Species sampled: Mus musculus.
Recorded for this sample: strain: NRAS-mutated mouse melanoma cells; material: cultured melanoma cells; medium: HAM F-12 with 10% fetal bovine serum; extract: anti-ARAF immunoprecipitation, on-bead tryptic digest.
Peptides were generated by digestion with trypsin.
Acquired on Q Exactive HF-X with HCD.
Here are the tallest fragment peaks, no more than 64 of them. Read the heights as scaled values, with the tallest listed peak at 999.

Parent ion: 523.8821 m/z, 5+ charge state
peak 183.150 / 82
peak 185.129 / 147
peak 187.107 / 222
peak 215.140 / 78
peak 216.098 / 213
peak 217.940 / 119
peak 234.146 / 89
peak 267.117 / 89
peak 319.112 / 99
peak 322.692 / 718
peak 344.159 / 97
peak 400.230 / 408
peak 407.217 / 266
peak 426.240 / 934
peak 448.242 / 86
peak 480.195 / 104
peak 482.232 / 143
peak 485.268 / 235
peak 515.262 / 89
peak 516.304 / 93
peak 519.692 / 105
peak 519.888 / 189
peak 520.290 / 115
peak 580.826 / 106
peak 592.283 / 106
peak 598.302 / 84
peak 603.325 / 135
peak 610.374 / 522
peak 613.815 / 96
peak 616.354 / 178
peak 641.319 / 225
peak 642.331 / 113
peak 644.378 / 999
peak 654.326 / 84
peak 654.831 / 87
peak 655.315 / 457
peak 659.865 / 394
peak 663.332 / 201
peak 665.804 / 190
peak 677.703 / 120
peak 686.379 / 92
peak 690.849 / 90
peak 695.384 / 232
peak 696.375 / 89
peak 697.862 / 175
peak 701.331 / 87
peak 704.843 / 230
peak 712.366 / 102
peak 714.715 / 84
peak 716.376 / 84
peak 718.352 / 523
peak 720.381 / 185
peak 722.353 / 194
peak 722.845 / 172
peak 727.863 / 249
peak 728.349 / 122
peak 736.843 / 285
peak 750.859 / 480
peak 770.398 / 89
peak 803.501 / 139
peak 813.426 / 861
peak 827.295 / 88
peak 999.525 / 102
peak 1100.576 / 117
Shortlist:
  SQGAIQGRPPYAASAEEVAKELKSK [99%]
Precursor error: +1.0 ppm
Protein: Constitutive coactivator of PPAR-gamma-like protein 1 (FAM120A, Q6A0A9)
Taxon: Mus musculus
Peak identities:
peak 183.150 / 82 [unassigned]
peak 185.129 / 147 [unassigned]
peak 187.107 / 222 [unassigned]
peak 215.140 / 78 [unassigned]
peak 216.098 / 213 [b2]
peak 217.940 / 119 [unassigned]
peak 234.146 / 89 [y2]
peak 267.117 / 89 [unassigned]
peak 319.112 / 99 [unassigned]
peak 322.692 / 718 [unassigned]
peak 344.159 / 97 [b4]
peak 400.230 / 408 [unassigned]
peak 407.217 / 266 [unassigned]
peak 426.240 / 934 [unassigned]
peak 448.242 / 86 [b9²⁺]
peak 480.195 / 104 [unassigned]
peak 482.232 / 143 [unassigned]
peak 485.268 / 235 [unassigned]
peak 515.262 / 89 [unassigned]
peak 516.304 / 93 [y9²⁺]
peak 519.692 / 105 [unassigned]
peak 519.888 / 189 [unassigned]
peak 520.290 / 115 [unassigned]
peak 580.826 / 106 [y10²⁺]
peak 592.283 / 106 [unassigned]
peak 598.302 / 84 [unassigned]
peak 603.325 / 135 [unassigned]
peak 610.374 / 522 [unassigned]
peak 613.815 / 96 [b12²⁺]
peak 616.354 / 178 [y11²⁺]
peak 641.319 / 225 [unassigned]
peak 642.331 / 113 [b7]
peak 644.378 / 999 [unassigned]
peak 654.326 / 84 [unassigned]
peak 654.831 / 87 [unassigned]
peak 655.315 / 457 [unassigned]
peak 659.865 / 394 [y12²⁺]
peak 663.332 / 201 [unassigned]
peak 665.804 / 190 [unassigned]
peak 677.703 / 120 [y19³⁺]
peak 686.379 / 92 [y13-H2O²⁺]
peak 690.849 / 90 [unassigned]
peak 695.384 / 232 [y13²⁺]
peak 696.375 / 89 [unassigned]
peak 697.862 / 175 [unassigned]
peak 701.331 / 87 [unassigned]
peak 704.843 / 230 [unassigned]
peak 712.366 / 102 [unassigned]
peak 714.715 / 84 [unassigned]
peak 716.376 / 84 [unassigned]
peak 718.352 / 523 [unassigned]
peak 720.381 / 185 [y20³⁺]
peak 722.353 / 194 [unassigned]
peak 722.845 / 172 [unassigned]
peak 727.863 / 249 [unassigned]
peak 728.349 / 122 [unassigned]
peak 736.843 / 285 [unassigned]
peak 750.859 / 480 [unassigned]
peak 770.398 / 89 [unassigned]
peak 803.501 / 139 [y7]
peak 813.426 / 861 [unassigned]
peak 827.295 / 88 [unassigned]
peak 999.525 / 102 [unassigned]
peak 1100.576 / 117 [unassigned]
Likely also present: LAASQTSVPFDHLGK/3 at m/z 524.28, with 185.13 [b2]; 716.38 [y6]; 813.43 [y7]; 999.53 [y9]; 1100.58 [y10]